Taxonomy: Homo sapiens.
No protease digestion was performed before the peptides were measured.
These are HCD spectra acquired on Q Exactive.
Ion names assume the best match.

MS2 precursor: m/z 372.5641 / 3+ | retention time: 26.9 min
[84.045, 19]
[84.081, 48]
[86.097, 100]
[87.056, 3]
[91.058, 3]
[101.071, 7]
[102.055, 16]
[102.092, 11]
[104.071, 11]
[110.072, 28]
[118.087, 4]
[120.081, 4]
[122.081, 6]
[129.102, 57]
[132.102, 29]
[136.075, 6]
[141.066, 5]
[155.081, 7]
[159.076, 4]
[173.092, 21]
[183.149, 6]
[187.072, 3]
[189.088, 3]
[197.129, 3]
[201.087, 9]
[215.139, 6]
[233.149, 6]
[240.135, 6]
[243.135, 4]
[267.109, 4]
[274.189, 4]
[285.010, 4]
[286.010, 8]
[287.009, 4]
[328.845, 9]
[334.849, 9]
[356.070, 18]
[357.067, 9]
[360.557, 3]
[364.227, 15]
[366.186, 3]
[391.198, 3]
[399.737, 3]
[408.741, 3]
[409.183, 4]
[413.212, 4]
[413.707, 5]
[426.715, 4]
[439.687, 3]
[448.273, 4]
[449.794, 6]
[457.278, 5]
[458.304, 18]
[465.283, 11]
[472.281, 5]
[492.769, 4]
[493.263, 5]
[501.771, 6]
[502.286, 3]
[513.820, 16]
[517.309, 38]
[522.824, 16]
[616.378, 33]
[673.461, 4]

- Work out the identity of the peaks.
  132.102 y1
233.149 y2
673.461 y6
458.304 y8++
522.824 y9++
201.087 b2
215.139 y2-H2O
449.794 y8-NH3++
513.820 y9-H2O++
173.092 a2
84.045 imm(E-H2O)
84.081 imm(K-NH3)
86.097 imm(L/I)
87.056 imm(N)
102.055 imm(E)

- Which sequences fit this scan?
  AENKAKKLTL (0.99)

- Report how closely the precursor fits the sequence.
  Using the theoretical m/z of 372.5643, one obtains an error of -0.5 ppm.

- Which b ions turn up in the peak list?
  b2.

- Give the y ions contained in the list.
  y1, y2, y6, y8 and y9.

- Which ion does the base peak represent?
  m/z 86.097 is imm(L/I): the immonium ion of leucine or isoleucine.